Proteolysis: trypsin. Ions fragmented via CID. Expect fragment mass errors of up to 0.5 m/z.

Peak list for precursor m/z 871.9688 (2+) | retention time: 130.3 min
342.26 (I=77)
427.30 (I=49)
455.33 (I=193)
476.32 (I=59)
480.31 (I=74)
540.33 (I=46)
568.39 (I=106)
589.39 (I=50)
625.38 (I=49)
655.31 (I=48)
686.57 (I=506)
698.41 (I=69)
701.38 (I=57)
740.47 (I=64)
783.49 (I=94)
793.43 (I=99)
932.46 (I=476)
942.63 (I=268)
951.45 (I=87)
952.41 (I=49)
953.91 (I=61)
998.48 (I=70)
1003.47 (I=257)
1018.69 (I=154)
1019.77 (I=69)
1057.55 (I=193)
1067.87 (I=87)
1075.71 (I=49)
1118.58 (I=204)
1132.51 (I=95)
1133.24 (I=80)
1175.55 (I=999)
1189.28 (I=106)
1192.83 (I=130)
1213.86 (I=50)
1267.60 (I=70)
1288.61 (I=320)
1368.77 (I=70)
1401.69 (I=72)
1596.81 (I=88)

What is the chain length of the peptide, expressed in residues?
Length: 16 residues.

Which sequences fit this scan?
VIEIIGDAMDPLTDLK, very high

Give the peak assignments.
ion	m/z
y4	476.32
y5	589.39
y6	686.57
y8	932.46
y9	1003.47
y10	1118.58
y11	1175.55
y12	1288.61
y13	1401.69
y13^2+	701.38
b3	342.26
b4	455.33
b5	568.39
b6	625.38
b7	740.47
b9	942.63
b10	1057.55
b12	1267.60
b13	1368.77
b15	1596.81
b8-18	793.43
a4	427.30
a5	540.33
y7-18 or a8	783.49

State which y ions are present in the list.
y4, y5, y6, y8, y9, y10, y11, y12 and y13.

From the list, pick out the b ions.
b3, b4, b5, b6, b7, b9, b10, b12, b13 and b15.